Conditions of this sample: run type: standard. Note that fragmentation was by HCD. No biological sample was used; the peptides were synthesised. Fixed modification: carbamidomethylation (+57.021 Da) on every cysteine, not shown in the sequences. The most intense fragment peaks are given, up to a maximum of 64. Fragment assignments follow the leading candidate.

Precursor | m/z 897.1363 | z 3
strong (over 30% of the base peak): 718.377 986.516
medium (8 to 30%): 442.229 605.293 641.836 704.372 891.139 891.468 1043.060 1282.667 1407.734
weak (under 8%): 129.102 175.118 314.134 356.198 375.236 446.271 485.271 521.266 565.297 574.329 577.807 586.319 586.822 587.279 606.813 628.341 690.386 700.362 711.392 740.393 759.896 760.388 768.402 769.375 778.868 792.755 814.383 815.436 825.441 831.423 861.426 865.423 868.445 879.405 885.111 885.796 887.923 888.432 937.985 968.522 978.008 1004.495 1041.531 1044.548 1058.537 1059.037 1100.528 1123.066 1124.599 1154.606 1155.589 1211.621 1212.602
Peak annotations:
ion	m/z
y1+	175.12
y3+	375.24
y4+	446.27
y5+	574.33
y6+	711.39
y6++	356.20
y9+	968.52
y11+	1211.62
y13+	1407.73
y13++	704.37
y14++	768.40
y17++	937.99
y18++	986.52
y19++	1043.06
y20++	1124.60
y21+++	792.76
b3+	314.13
b4+	442.23
b5+	605.29
b6+	718.38
b7+	815.44
b9+	1041.53
b9++	521.27
b10+	1154.61
b10++	577.81
b11+	1282.67
b11++	641.84
b19++	1058.54
y14-NH3++	759.90
y18-NH3++	978.01
b5-H2O+	587.28
b6-H2O+	700.36
a6+	690.39
precursor-H2O+++	891.14
precursor-NH3+++	891.47
internal-PPELQ	565.30
b19++ M+1	1059.04
Best hit: PTDKYLPPELQPVNEGSLHQASLR 0.99
Modified residues: none
Elemental formula: C119H189N33O38
Calculated mass: 2688.3871 Da
Error: -0.0 ppm
Matched intensity: 85%
Order not fixed by the main ion series: P1-D3, P8-E9, P12-V13, N14-E15, G16-L18, S22-L23